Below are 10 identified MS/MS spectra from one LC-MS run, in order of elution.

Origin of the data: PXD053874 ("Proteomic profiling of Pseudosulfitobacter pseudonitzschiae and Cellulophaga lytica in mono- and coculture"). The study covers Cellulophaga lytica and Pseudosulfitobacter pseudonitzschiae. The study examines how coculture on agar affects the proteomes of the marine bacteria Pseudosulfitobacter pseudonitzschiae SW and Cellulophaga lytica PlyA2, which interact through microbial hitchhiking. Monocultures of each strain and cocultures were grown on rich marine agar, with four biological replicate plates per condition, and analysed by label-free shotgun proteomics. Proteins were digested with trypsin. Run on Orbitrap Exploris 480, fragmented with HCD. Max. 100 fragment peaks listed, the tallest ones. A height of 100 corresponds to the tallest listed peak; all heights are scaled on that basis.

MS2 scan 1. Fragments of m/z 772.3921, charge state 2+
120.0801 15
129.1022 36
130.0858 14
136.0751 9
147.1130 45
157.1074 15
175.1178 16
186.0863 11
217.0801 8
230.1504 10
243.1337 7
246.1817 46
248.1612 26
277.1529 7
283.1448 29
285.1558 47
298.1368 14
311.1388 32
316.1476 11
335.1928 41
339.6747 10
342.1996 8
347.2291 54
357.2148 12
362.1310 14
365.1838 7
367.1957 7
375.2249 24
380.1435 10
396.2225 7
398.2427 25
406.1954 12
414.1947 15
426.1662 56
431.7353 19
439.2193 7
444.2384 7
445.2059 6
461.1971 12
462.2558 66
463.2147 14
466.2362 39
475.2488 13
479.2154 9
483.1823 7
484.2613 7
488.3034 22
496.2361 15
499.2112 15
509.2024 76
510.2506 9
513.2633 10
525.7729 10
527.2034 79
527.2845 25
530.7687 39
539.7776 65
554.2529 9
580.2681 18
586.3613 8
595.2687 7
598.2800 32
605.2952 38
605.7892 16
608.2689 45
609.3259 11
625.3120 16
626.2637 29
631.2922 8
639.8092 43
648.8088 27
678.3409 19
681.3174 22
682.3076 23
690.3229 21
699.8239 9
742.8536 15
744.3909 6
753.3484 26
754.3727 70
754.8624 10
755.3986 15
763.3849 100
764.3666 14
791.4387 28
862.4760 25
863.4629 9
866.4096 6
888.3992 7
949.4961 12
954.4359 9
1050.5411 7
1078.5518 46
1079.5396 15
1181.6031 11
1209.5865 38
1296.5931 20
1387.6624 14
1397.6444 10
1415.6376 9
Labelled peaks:
147.11: y1
248.16: y2
335.19: y3
466.24: y4
595.27: y5
682.31: y6
753.35: y7
530.77: y10++
1387.66: y13
484.26: b4
678.34: b6
791.44: b7
396.22: b7++
862.48: b8
431.74: b8++
949.50: b9
475.25: b9++
1078.55: b10
539.78: b10++
1209.59: b11
605.30: b11++
1296.59: b12
648.81: b12++
1397.64: b13
129.10: y1-H2O
130.09: y1-NH3
230.15: y2-H2O
639.81: b12-H2O++
690.32: b13-H2O++
763.38: parent-H2O++
Best candidate: RPVMGHIASEMSTK (99%)
Source protein: UDP-N-acetylmuramoyl-L-alanyl-D-glutamate--2,6-diaminopimelate ligase (murE, F0RDS9)
Observed mass: 1542.770 Da

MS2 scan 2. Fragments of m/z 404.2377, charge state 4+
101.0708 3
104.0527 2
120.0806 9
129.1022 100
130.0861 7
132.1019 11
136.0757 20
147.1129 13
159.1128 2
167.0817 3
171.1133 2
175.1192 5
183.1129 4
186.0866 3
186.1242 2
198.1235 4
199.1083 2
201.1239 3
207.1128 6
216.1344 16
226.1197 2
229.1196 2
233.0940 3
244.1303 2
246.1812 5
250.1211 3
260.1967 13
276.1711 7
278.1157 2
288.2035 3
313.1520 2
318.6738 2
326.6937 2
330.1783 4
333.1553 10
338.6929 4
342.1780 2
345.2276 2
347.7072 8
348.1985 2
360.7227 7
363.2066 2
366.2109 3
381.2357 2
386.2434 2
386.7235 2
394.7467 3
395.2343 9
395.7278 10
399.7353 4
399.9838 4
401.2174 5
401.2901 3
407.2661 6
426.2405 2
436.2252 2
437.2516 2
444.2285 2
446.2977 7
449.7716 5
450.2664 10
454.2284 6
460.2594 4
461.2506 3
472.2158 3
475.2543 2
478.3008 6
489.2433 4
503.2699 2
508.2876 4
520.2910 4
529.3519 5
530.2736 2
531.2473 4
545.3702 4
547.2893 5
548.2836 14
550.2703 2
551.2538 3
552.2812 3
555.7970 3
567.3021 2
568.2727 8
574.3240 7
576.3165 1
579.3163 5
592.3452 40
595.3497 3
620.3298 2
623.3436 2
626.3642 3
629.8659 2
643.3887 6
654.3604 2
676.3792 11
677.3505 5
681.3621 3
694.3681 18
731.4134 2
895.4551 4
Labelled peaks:
147.11: y1
246.18: y2
446.30: y4
545.37: y5
394.75: y7++
129.10: y1-H2O
130.09: y1-NH3
449.77: y8-H2O++
450.27: y8-NH3++
454.23: b4-NH3
568.27: b5-NH3
681.36: b6-NH3
101.07: a1
399.74: parent-H2O++++
399.98: parent-NH3++++
Best candidate: QVKDNLQDKVSIVK (90%)
Source protein: Thioredoxin (Celly_3187, F0REI9)
Observed mass: 1612.922 Da

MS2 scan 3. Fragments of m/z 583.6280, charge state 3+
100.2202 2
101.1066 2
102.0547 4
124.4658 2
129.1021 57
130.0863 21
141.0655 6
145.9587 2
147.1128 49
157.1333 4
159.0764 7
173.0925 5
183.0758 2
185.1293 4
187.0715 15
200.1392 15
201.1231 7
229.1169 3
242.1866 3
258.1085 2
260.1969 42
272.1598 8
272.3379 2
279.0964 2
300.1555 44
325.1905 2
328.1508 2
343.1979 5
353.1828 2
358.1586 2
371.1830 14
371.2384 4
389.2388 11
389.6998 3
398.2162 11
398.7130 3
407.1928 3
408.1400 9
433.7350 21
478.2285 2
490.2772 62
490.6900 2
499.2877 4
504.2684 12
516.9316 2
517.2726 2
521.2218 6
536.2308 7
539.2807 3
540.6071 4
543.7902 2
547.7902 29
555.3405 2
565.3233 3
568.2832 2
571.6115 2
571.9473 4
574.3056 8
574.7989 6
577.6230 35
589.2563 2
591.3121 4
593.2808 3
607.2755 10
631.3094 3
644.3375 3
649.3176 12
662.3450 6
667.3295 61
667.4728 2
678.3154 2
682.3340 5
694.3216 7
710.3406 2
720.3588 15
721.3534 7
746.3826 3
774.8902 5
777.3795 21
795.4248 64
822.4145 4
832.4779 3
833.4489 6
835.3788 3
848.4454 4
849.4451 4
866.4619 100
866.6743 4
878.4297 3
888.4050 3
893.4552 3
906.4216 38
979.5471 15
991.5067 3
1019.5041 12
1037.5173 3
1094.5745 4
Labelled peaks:
147.11: y1
407.19: y3
593.28: y4
694.32: y5
822.41: y6
893.46: y7
568.28: y9++
682.33: y11++
746.38: y12++
774.89: y13++
516.93: y13+++
540.61: y14+++
258.11: b3
129.10: y1-H2O
130.09: y1-NH3
183.08: b2-H2O
710.34: b7-H2O
102.05: a1
173.09: a2
577.62: parent-H2O+++
101.11: imm(K)
Best candidate: EAGKDINQAKTWMEK (99%)
Source protein: Uncharacterized protein (Celly_3159, F0RE21)
Observed mass: 1747.862 Da
Probably mixed in: ADIAKYDELK, charge 2, m/z 583.31; its peaks: b2 187.07, y2 260.20, b3 300.16, y3 389.24, b5 499.29, y4 504.27, b6 662.35, y5 667.33, b7 777.38, y6 795.42, y7 866.46, b8 906.42, y8 979.55, b9 1019.50, y9 1094.57

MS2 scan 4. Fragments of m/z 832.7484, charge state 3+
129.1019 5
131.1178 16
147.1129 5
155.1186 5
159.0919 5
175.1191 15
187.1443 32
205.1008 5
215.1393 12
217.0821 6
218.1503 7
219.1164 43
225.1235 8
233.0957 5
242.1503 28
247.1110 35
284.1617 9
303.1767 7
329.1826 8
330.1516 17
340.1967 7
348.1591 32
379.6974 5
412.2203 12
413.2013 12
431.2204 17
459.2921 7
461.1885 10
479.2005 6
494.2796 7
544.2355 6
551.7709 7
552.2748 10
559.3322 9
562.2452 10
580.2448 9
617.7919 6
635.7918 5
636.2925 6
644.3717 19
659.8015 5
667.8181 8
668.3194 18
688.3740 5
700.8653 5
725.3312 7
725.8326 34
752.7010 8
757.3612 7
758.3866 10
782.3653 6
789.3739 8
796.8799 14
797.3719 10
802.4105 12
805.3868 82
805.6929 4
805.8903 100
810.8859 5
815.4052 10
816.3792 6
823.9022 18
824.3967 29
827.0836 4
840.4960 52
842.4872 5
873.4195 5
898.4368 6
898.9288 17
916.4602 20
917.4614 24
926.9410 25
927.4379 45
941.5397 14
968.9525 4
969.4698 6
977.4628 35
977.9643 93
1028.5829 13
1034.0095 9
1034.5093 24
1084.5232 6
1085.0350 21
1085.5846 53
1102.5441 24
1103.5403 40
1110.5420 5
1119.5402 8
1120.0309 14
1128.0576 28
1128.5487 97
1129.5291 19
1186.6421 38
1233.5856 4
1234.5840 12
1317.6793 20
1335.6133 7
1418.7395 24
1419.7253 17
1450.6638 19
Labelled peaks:
175.12: y1
758.39: y6
379.70: y6++
873.42: y7
635.79: y11++
805.39: y15++
898.44: y16++
926.94: y17++
977.46: y18++
1034.01: y19++
1084.52: y20++
1128.06: y21++
242.15: b2
329.18: b3
644.37: b6
796.88: y15-NH3++
968.95: y18-NH3++
1119.54: y21-NH3++
225.12: b2-NH3
412.22: b4-H2O
413.20: b4-NH3
1419.73: b14-H2O
827.08: parent-NH3+++
340.20: internal KPN
159.09: imm(W)
636.29: y11++ 13C
805.89: y15++ 13C
927.44: y17++ 13C
Best candidate: LQSTITGWPGGKPNADDSNRPER (99%)
Source protein: Glucosamine-6-phosphate deaminase (Celly_2044, F0RDV5)
Observed mass: 2495.223 Da
Probably mixed in: M[+15.9949]VTMTGSTPVGQQIAK, charge 2, m/z 832.92; its peaks: y1 147.11, y2 218.15, b2 247.11, b3 348.16, y4 459.29, b4 479.20, b5 580.24, y8 840.50, y9 941.54, y12 1186.64, y13 1317.68, y14 1418.74

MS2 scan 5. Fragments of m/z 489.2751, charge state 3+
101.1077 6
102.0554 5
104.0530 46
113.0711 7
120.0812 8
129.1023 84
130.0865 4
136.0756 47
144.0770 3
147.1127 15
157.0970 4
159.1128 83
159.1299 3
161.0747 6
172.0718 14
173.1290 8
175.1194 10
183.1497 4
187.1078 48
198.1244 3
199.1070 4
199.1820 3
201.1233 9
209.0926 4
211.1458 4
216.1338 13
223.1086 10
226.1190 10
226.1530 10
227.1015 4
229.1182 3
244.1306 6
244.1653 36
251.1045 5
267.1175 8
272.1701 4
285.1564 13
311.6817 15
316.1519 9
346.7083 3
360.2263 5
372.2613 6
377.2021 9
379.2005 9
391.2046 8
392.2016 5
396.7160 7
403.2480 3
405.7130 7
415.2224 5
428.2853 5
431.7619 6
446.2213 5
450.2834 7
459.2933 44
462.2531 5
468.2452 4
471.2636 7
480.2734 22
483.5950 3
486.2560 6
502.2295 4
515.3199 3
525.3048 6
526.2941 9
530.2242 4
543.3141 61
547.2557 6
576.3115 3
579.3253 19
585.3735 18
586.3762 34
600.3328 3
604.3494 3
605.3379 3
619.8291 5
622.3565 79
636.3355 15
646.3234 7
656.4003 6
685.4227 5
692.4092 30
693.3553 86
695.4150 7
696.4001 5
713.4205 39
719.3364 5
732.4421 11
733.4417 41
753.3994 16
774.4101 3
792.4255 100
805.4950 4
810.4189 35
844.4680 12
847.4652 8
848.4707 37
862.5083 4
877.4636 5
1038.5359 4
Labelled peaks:
147.11: y1
244.17: y2
372.26: y3
459.29: y4
622.36: y5
311.68: y5++
753.40: y6
377.20: y6++
810.42: y7
405.71: y7++
462.25: y8++
1038.54: y9
576.31: y10++
619.83: y11++
428.29: b4
543.31: b5
656.40: b6
713.42: b7
844.47: b8
129.10: y1-H2O
130.09: y1-NH3
226.15: y2-H2O
604.35: y5-H2O
211.15: b2-NH3
525.30: b5-H2O
695.42: b7-H2O
696.40: b7-NH3
101.11: a1
515.32: a5
685.42: a7
483.60: parent-NH3+++
316.15: internal SLD
379.20: internal YSK
415.22: internal VSLD
104.05: imm(M)
136.08: imm(Y)
Best candidate: KVSLDLGMYSKPK (99%)
Source protein: Ribonuclease HII (Celly_0673, F0RBA5)
Observed mass: 1464.803 Da

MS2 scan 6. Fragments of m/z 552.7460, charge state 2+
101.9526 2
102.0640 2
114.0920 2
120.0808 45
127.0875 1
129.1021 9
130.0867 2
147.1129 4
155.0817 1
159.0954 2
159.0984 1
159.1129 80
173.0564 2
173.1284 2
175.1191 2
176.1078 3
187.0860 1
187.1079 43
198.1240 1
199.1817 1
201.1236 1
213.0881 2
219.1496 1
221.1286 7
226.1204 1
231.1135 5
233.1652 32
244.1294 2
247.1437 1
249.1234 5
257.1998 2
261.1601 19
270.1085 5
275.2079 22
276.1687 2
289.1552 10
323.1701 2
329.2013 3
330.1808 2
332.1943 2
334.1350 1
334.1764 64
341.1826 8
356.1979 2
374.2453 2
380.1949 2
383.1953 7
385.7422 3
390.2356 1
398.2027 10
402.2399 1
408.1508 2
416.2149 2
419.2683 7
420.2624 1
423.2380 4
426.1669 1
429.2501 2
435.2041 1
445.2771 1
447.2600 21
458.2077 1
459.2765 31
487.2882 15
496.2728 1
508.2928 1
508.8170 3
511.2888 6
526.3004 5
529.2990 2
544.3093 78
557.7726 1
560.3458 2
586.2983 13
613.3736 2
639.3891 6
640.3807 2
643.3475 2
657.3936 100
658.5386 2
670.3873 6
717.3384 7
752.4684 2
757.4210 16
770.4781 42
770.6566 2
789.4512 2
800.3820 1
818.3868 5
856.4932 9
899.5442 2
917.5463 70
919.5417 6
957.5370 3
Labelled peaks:
175.12: y1
276.17: y2
423.24: y3
586.30: y4
717.34: y5
818.39: y6
173.06: b2
800.38: y6-H2O
458.21: y7-NH3++
120.08: imm(F)
Best candidate: DGNTMYFTR (90%)
Source protein: OmpA/MotB domain protein (Celly_0087, F0RFW2)
Observed mass: 1103.477 Da
Probably mixed in: SVFIIGPDKK, charge 2, m/z 552.33; its peaks: y1 147.11, b2 187.11, y2 275.21, b3 334.18, y3 390.24, b4 447.26, y4 487.29, y5 544.31, b5 560.35, y6 657.39, y7 770.48, y8 917.55, b9 957.54

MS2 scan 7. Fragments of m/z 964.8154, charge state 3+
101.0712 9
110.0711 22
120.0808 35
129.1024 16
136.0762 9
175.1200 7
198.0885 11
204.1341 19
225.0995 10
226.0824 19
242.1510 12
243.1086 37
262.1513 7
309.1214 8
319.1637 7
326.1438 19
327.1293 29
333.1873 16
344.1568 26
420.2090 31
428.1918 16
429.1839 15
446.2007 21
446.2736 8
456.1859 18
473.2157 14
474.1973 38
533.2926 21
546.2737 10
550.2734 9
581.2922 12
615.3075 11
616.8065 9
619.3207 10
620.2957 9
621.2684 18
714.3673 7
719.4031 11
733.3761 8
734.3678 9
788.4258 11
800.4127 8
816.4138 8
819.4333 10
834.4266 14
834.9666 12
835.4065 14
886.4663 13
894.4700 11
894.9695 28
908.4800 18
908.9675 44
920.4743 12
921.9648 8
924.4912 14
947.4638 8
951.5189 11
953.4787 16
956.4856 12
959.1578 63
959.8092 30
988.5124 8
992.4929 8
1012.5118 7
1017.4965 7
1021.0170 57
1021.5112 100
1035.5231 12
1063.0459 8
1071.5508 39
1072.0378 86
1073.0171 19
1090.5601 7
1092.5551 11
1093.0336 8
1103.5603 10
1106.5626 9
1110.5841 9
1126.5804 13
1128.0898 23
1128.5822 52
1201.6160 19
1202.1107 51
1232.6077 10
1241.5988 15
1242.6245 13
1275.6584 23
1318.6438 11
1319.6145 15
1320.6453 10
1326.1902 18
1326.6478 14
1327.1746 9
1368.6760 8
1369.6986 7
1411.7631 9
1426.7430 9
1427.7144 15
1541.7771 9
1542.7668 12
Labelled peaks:
204.13: y2
319.16: y3
420.21: y4
533.29: y5
719.40: y7
1126.58: y10
1241.60: y11
1369.70: y12
1426.74: y13
1541.78: y14
921.96: y17++
1021.02: y19++
1071.55: y20++
1128.09: y21++
1201.62: y22++
243.11: b2
344.16: b3
129.10: y1-H2O
1012.51: y19-NH3++
1063.05: y20-NH3++
225.10: b2-H2O
226.08: b2-NH3
326.14: b3-H2O
327.13: b3-NH3
473.22: b4-H2O
474.20: b4-NH3
620.30: b5-H2O
621.27: b5-NH3
733.38: b6-H2O
734.37: b6-NH3
834.43: b7-H2O
835.41: b7-NH3
101.07: a1
959.16: parent-NH3+++
120.08: imm(F)
136.08: imm(Y)
1021.51: y19++ 13C
1128.58: y21++ 13C
1202.11: y22++ 13C
Best candidate: QNTFFITPTTTVDGKDYPFSVITDGK (99%)
Source protein: Lipoprotein (Celly_2310, F0RGD9)
Observed mass: 2891.424 Da

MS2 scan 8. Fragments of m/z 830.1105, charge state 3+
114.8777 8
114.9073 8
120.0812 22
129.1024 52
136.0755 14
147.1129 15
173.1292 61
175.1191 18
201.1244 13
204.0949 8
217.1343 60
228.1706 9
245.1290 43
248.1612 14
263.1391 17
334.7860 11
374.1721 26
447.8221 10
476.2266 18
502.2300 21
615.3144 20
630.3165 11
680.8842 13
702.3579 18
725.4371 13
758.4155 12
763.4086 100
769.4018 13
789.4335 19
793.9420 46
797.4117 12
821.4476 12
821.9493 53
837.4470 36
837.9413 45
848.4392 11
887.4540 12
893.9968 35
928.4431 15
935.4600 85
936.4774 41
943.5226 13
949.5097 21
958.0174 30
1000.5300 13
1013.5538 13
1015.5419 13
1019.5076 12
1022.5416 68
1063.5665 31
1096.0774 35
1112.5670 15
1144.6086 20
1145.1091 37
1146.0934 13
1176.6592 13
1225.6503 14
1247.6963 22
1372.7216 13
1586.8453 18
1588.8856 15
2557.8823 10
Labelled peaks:
147.11: y1
248.16: y2
935.46: y7
1063.57: y8
1176.66: y9
1247.70: y10
680.88: y11++
1586.85: y13
793.94: y13++
837.45: y14++
894.00: y15++
958.02: y16++
1022.54: y17++
1096.08: y18++
1144.61: y19++
763.41: y19+++
201.12: b2
702.36: b6
129.10: y1-H2O
949.51: y16-NH3++
1013.55: y17-H2O++
797.41: b7-H2O
1112.57: b19-NH3++
173.13: a2
217.13: internal PF-CO
245.13: internal PF
374.17: internal PFE
502.23: internal PFEQ
615.31: internal PFEQL
120.08: imm(F)
837.94: y14++ 13C
1145.11: y19++ 13C
Best candidate: SIPFEQLSPEIAIKPFQEWTK (99%)
Source protein: Guanine deaminase (Celly_2898, F0RC51)
Observed mass: 2487.310 Da

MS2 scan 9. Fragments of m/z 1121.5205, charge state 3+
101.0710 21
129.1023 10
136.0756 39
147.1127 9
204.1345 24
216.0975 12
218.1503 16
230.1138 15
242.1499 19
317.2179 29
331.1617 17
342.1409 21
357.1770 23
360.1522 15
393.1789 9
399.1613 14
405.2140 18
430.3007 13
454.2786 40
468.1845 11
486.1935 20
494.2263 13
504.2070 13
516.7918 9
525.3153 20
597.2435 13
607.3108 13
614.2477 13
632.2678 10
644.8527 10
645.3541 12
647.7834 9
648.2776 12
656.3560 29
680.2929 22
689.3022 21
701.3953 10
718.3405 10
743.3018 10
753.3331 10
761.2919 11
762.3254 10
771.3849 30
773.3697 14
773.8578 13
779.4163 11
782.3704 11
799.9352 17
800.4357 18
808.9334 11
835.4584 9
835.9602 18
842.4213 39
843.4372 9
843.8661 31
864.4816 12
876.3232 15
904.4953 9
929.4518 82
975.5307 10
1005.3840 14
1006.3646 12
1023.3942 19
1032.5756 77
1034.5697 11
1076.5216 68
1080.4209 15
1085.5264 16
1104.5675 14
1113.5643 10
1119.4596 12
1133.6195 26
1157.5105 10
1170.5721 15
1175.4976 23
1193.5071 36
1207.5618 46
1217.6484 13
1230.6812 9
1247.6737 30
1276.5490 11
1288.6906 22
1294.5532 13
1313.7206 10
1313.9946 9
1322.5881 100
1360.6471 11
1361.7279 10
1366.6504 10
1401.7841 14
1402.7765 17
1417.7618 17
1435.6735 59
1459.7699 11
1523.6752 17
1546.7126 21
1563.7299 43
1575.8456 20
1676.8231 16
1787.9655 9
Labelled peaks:
147.11: y1
204.13: y2
317.22: y3
454.28: y4
525.32: y5
656.36: y6
771.38: y7
842.42: y8
929.45: y9
1076.52: y10
1207.56: y11
1322.59: y12
1435.67: y13
718.34: y13++
1563.73: y14
782.37: y14++
1676.82: y15
1085.53: y19++
1170.57: y21++
360.15: b5
504.21: b7
632.27: b8
1023.39: b11
1080.42: b12
1193.51: b13
1294.55: b14
1523.68: b16
129.10: y1-H2O
1546.71: y14-NH3
773.37: y14-H2O++
773.86: y14-NH3++
342.14: b5-H2O
399.16: b6-H2O
486.19: b7-H2O
614.25: b8-H2O
743.30: b9-H2O
1005.38: b11-H2O
1175.50: b13-H2O
1276.55: b14-H2O
216.10: internal SQ
230.11: internal TQ
242.15: internal IQ
331.16: internal TTQ
357.18: internal QLD
393.18: internal TQY
405.21: internal QYI
494.23: internal TTQY
101.07: imm(Q)
136.08: imm(Y)
Best candidate: GSGGTGSQEDFGITTQYIQLDMFSADMAHLGK (99%)
Source protein: RagB/SusD domain-containing protein (Celly_0666, F0RB99)
Observed mass: 3361.540 Da

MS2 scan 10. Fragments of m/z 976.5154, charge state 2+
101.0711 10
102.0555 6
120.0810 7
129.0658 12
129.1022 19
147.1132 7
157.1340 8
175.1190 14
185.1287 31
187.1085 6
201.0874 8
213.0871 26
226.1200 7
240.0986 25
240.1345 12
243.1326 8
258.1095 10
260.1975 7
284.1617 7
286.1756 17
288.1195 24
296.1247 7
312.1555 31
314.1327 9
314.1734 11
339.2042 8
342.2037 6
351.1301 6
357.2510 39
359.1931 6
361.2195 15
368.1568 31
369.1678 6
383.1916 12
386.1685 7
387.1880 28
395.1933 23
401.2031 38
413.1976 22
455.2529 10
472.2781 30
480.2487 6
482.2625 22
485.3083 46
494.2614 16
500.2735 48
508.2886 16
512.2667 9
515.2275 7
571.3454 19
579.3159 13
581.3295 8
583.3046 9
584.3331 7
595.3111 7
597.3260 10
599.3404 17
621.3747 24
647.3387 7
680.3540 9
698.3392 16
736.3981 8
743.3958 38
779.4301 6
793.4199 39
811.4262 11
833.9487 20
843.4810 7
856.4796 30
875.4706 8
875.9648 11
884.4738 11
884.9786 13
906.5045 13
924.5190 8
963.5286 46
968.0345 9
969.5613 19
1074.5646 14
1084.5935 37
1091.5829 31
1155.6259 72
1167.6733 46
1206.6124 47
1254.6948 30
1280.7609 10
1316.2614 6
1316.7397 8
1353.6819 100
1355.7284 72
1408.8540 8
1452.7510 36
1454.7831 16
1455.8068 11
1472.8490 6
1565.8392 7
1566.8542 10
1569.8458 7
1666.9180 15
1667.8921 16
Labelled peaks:
175.12: y1
361.22: y3
508.29: y4
621.37: y5
736.40: y6
793.42: y7
906.50: y8
963.53: y9
482.26: y9++
1091.58: y10
1206.61: y11
1353.68: y12
1452.75: y13
1565.84: y14
187.11: b2
387.19: b4
500.27: b5
599.34: b6
1074.56: y10-NH3
240.13: b3-H2O
581.33: b6-H2O
359.19: a4
472.28: a5
571.35: a6
288.12: internal SAE
314.17: internal AEL
342.20: internal ELV
401.20: internal SAEL
101.07: imm(Q)
102.06: imm(E)
120.08: imm(F)
1566.85: y14 13C
Best candidate: VSAELVFDQGLGDIFSVR (99%)
Observed mass: 1951.016 Da
Probably mixed in: EQQFEDALAQLGELAKSPEANIIKLPNISASIPQLK, charge 4, m/z 976.79; its peaks: y1 147.11, b2 258.11, y2 260.20, b3 386.17, y4 485.31, y11 1167.67, y12 1280.76, y13 1408.85